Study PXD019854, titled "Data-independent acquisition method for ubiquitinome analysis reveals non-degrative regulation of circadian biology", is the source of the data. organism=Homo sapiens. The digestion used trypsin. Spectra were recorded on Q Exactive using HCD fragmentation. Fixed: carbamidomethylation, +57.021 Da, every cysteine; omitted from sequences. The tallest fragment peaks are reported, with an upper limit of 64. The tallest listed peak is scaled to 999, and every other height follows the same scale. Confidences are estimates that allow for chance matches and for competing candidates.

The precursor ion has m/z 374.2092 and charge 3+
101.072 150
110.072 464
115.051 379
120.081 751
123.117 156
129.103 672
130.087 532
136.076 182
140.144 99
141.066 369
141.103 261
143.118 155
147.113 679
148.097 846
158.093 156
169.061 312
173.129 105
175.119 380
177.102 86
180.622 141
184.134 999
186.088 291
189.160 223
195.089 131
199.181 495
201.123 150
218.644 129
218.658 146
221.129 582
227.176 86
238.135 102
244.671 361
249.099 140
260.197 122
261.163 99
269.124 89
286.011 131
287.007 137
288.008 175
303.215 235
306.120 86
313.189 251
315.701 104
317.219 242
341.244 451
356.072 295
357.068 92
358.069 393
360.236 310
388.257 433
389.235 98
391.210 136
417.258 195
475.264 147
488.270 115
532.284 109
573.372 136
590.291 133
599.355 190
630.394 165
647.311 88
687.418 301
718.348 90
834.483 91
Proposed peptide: ANTFGK(gg)AGIK
Confidence: near certain
Not ruled out: n/a
Modifications: a diglycine remnant of ubiquitin on K6 | Chemical formula: C49H81N15O15 | Calculated mass: 1119.6037 Da | Precursor mass error: +1.9 ppm | Explained intensity: 30% | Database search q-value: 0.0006 | Protein match: FMR1-interacting protein NUFIP2 (NUFIP2, Q7Z417) | Organism: Homo sapiens | Measured neutral mass: 1119.606 Da | Residues the ladder does not order: A1-N2
Peak identities:
120.081  imm. F
129.103  y1-H2O
130.087  y1-NH3
147.113  y1
158.093  a2
169.061  b2-NH3
186.088  b2
260.197  y2
269.124  b3-H2O
315.701  y5++
317.219  y3
388.257  y4
630.394  y5
687.418  y6
834.483  y7